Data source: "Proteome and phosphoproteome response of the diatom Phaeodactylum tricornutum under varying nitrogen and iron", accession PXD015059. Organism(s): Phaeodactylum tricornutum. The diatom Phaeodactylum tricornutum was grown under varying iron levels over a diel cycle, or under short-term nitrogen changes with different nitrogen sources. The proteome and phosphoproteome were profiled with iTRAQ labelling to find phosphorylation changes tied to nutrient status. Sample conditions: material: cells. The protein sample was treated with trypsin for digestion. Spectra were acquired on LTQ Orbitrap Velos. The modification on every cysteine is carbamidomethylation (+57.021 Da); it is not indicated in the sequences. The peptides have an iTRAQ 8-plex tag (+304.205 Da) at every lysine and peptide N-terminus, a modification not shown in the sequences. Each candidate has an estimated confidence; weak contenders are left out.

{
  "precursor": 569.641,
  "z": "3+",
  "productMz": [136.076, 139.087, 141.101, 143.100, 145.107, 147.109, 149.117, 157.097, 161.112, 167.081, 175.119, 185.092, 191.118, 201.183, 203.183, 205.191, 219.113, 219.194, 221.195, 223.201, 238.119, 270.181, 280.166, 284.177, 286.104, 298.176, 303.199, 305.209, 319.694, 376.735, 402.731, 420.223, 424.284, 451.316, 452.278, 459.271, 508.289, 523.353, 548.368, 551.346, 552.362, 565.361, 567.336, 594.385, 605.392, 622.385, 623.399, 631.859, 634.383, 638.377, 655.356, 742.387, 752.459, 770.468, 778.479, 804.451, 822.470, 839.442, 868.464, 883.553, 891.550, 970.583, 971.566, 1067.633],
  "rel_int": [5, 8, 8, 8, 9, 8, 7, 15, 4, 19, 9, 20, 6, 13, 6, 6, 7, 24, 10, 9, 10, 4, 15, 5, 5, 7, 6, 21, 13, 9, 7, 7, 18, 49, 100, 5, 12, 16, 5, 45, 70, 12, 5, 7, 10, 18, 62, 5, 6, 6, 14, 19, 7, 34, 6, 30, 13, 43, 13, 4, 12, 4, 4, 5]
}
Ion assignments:
ion	m/z
y1	175.12
y4	508.29
y5	655.36
y6	742.39
y7	839.44
y7(2+)	420.22
b1	452.28
b2	565.36
b5	868.46
b3-H2O	634.38
a1	424.28
imm Y	136.08
Top hit: FISTDPSFGLYR
Confidence: firm
Not ruled out: none
Chemical formula: C73[13C]7H119N18[15N]O22; Calculated monoisotopic mass: 1705.8982 Da; Backbone bonds with an ion: 7 of 11; Taxon: Phaeodactylum tricornutum; Observed mass: 1705.901 Da